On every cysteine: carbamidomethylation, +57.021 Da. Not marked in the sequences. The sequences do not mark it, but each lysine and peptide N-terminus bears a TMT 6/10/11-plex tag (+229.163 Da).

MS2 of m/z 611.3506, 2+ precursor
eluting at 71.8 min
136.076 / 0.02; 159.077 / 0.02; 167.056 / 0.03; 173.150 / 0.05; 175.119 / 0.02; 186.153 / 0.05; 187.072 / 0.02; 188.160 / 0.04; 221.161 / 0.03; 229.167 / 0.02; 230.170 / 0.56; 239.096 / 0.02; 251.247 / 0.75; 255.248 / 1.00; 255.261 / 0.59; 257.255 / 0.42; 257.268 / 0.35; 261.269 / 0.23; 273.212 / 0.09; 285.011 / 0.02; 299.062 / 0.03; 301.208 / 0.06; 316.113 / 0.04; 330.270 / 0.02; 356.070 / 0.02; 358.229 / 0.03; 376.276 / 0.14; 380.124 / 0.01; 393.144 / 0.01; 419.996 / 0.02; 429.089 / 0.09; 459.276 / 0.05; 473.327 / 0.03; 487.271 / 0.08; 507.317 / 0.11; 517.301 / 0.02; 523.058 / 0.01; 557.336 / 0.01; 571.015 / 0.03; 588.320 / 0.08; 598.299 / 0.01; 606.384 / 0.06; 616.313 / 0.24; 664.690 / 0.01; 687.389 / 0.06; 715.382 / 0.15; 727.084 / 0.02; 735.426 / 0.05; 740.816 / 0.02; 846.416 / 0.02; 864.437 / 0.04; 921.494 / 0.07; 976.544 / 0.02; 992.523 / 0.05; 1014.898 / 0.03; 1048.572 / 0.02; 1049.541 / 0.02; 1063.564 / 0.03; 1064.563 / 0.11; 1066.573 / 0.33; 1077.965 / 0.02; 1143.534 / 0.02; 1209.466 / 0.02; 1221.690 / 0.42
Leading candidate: AGEEVMK (near certain, 99%)
Modified residues: only the fixed ones
Formula: C47[13C]8H94N10[15N]2O16S
Calculated mass: 1220.6841 Da
Mass error: +2.1 ppm
Observed mass: 1220.687 Da
Order not fixed by the main ion series: none
Identified fragments: 230.17 = intact tag, 273.21 = a1, 301.21 = b1, 358.23 = b2, 376.28 = y1, 459.28 = a3, 487.27 = b3, 507.32 = y2, 588.32 = a4, 598.30 = b4-H2O, 606.38 = y3, 616.31 = b4, 687.39 = a5, 715.38 = b5, 735.43 = y4, 846.42 = b6, 921.49 = y6, 1221.69 = precursor

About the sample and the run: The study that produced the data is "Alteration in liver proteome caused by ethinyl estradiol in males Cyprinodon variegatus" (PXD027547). The biological source of the sample is Cyprinodon variegatus. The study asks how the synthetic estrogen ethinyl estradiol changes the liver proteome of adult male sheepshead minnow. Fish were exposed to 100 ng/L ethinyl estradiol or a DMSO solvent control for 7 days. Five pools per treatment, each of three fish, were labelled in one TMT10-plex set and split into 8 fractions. Recorded for this sample: run type: fraction series; material: liver; sex: male; TMT mix: 5 ethinyl estradiol 100 ng/L pools and 5 solvent control (DMSO) pools; time: 7 days exposure. Protein digestion was performed with trypsin. Instrument for these spectra: LTQ Orbitrap Elite.